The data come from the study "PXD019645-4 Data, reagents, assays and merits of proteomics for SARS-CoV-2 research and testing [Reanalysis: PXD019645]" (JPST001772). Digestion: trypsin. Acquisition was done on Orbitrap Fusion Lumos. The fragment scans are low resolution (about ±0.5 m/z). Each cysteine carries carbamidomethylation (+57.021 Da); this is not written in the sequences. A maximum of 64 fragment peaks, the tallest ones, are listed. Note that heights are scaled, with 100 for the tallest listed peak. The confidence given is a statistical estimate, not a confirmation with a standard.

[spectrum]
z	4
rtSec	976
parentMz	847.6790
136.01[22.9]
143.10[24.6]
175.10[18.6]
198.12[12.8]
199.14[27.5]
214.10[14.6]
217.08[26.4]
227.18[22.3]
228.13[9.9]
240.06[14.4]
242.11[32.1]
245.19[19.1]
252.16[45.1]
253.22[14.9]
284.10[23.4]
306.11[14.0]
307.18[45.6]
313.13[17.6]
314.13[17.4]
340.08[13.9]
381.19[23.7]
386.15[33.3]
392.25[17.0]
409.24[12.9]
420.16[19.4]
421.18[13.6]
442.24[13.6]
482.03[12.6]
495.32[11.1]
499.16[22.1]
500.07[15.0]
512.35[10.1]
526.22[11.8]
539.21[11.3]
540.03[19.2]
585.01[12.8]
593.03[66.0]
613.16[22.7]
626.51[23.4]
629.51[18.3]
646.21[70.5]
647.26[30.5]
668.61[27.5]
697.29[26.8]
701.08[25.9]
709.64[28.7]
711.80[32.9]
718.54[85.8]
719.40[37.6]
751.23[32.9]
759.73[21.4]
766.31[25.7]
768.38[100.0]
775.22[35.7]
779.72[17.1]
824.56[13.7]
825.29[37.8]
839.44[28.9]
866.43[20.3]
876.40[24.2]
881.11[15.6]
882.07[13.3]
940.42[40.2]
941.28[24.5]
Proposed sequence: NHELSGLNKEELAVLLLQSDPFFM(+15.99)PEICK (99%)
Molecular formula: C151H239N37O47S2
Calculated monoisotopic mass: 3386.6891 Da
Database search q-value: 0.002
Precursor neutral mass: 3386.687 Da
Residues the ladder does not order: N1-H2, L4-L7, N8-E11, L12-A13, L17-D20, P21-F22, F23-M24, P25-E26, C28-K29
What each peak is:
ion	m/z
b2	252.16
y2	307.18
b3	381.19
y3	420.16
y9^2	593.03
b11^2	626.51
y5	646.21
y5 iso1	647.26
b13^2	718.54
b7	751.23
b14^2	768.38
b15^2	824.56
b16^2	881.11
y7	940.42
y7 iso1	941.28